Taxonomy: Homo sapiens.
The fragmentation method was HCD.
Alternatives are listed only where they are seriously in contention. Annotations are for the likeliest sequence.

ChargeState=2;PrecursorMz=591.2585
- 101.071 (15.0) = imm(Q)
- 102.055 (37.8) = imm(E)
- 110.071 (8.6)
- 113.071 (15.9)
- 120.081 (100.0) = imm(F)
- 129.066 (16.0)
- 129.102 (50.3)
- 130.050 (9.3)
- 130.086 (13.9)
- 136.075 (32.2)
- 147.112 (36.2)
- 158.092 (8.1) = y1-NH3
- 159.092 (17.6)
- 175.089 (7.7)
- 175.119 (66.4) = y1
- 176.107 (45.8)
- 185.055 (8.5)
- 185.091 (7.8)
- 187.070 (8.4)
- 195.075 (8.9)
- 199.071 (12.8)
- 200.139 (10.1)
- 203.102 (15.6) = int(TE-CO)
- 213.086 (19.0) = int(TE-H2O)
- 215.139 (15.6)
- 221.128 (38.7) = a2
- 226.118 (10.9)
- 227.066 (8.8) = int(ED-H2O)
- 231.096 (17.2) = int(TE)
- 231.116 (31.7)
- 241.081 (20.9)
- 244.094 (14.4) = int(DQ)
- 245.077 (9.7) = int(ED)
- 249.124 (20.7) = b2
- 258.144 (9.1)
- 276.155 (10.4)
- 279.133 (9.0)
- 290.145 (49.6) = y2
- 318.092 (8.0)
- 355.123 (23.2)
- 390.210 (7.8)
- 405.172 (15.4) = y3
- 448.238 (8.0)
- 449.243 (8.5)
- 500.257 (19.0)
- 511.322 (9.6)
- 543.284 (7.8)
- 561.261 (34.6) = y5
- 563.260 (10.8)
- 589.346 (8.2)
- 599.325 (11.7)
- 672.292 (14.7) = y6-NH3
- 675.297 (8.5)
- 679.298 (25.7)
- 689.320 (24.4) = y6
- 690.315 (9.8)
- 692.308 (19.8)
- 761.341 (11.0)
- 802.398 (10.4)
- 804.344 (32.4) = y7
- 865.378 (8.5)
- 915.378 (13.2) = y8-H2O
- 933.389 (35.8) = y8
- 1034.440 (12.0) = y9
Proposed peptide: FTEDQGVDDR
Match confidence: 99%
Modified residues: none; Chemical formula: C48H72N14O21; Calculated monoisotopic mass: 1180.4996 Da; Precursor mass error: +2.4 ppm; Bond coverage: 8 of 9; Protein match: Nuclear autoantigen Sp-100 (SP100, P23497); Protein positions: 38-47; Taxon: Homo sapiens; Order not fixed by the main ion series: G6-V7